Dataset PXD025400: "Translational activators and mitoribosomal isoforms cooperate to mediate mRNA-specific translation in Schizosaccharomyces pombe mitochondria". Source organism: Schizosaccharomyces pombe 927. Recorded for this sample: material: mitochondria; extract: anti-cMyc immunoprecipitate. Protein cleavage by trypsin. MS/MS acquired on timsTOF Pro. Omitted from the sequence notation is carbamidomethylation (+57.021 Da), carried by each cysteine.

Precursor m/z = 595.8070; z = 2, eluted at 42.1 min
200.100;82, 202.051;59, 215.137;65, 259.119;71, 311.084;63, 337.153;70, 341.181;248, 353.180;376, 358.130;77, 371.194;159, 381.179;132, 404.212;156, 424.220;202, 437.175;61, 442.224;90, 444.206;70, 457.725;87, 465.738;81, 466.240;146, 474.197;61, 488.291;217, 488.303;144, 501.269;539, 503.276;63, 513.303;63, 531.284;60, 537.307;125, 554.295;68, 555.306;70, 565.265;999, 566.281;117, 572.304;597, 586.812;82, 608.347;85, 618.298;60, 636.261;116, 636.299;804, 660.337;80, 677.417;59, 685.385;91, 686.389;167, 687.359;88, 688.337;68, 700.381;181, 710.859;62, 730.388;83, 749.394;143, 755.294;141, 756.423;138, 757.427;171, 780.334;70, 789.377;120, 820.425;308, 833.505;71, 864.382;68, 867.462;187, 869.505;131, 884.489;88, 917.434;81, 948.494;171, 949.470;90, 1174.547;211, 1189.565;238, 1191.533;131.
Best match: EIQALAPSSM[Oxidation]K [confident, 99%]
Precursor mass error: -1.5 ppm
Backbone bonds with an ion: 7 of 10
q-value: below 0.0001
Measured neutral mass: 1189.599 Da
Fragment matches: 215.137 [a2]; 353.180 [b3-H2O]; 371.194 [b3]; 381.179 [y3]; 404.212 [y4-CH4SO]; 424.220 [b4-H2O]; 442.224 [b4]; 465.738 [y9-H2O(2+)]; 466.240 [y9-NH3(2+)]; 501.269 [y5-CH4SO]; 531.284 [y10(2+)]; 537.307 [b5-H2O]; 555.306 [b5]; 565.265 [y5]; 572.304 [y6-CH4SO]; 586.812 [p-H2O(2+)]; 608.347 [b6-H2O]; 618.298 [y6-H2O]; 636.299 [y6]; 685.385 [y7-CH4SO]; 749.394 [y7]; 756.423 [y8-CH4SO]; 820.425 [y8]; 948.494 [y9]